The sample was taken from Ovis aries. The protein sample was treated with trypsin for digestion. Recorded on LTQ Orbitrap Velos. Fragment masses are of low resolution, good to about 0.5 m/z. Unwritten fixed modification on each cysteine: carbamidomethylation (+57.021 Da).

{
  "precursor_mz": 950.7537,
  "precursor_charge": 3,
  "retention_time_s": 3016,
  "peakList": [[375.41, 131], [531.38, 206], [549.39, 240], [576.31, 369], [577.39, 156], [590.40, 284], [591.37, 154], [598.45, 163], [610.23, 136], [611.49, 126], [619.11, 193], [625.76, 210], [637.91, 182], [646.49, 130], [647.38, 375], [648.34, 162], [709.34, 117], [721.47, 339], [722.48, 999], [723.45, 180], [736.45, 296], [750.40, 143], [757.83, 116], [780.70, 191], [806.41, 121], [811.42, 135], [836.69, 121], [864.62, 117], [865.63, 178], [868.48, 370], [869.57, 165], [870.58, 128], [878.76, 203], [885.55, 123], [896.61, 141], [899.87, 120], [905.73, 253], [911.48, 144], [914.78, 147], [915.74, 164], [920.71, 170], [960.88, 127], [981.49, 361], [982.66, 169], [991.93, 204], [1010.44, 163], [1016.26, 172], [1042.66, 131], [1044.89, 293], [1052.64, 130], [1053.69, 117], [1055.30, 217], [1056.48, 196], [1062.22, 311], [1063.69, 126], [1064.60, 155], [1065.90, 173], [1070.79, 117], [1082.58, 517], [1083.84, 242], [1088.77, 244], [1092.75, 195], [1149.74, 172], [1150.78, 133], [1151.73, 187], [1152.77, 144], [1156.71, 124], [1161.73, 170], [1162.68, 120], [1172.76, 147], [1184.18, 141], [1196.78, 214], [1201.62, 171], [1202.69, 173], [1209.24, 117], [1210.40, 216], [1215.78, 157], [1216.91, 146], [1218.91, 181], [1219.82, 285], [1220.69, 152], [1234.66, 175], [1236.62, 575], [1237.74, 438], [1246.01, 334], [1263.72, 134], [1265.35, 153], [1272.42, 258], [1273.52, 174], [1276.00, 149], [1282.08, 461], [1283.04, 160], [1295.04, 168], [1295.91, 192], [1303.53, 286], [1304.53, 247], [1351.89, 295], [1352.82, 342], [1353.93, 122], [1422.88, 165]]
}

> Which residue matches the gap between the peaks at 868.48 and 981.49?
Peak-to-peak difference 113.01; matches leucine or isoleucine (L/I), residue mass 113.08.

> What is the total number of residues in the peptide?
Peptide length = 25 residues.

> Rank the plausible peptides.
TCVADESHAGCDKSLHTLFGDELCK - confident

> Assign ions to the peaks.
531.38 is y4-H2O; 549.39 is y4; 647.38 is y5-NH3; 648.34 is y5-NH3+i; 721.47 is y6; 868.48 is y7; 869.57 is y7+i; 981.49 is y8; 982.66 is y8+i; 991.93 is b18²⁺; 1010.44 is b10-H2O; 1064.60 is y9-H2O; 1082.58 is y9; 1151.73 is b21²⁺; 1210.40 is y21²⁺; 1236.62 is y22-H2O²⁺; 1246.01 is y22²⁺; 1303.53 is b12; 1304.53 is b12+i; 1352.82 is b24²⁺

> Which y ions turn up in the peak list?
y4, y6, y7, y8, y9, y21 and y22.

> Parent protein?
Albumin (ALB, P14639), residues 76 to 100; number of other genes with the same peptide: 1.